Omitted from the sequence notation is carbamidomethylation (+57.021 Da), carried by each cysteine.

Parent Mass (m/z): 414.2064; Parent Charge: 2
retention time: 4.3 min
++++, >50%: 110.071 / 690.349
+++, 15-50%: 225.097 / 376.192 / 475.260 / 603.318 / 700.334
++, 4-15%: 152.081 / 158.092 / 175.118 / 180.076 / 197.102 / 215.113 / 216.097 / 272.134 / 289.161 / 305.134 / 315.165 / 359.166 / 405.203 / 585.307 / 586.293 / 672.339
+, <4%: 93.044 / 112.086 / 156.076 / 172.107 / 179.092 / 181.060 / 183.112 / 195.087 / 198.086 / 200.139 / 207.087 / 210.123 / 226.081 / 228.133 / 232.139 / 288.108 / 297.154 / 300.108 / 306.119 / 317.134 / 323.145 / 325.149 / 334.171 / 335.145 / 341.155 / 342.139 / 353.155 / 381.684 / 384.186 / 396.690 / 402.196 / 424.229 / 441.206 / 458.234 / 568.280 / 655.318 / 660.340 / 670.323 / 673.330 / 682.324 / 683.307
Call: HSQVSGGR
Confidence: very high, 99%
Chemical formula: C32H54N14O12 | Theoretical neutral mass: 826.4046 Da | Precursor mass error: -7.6 ppm | Share of listed intensity explained: 81% | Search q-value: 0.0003 | Measured neutral mass: 826.398 Da | Order not fixed by the main ion series: none
Interpreted peaks:
110.071,H immonium
112.086,R-17 immonium
158.092,y1-17
175.118,y1
197.102,a2
198.086,internal SQ-18
200.139,internal QV-28
207.087,b2-18
215.113,y2-17
216.097,internal SQ
225.097,b2
228.133,internal QV
232.139,y2
272.134,y3-17
289.161,y3
297.154,internal SQV-18
315.165,internal SQV
335.145,b3-18
353.155,b3
359.166,y4-17
376.192,y4
402.196,internal SQVS
405.203,p-18^2
458.234,y5-17
475.260,y5
585.307,y6-18
586.293,y6-17
603.318,y6
672.339,y7-18
673.330,y7-17
690.349,y7

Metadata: Protease for the digest: trypsin. MS/MS on Orbitrap Fusion Lumos, fragmentation by HCD.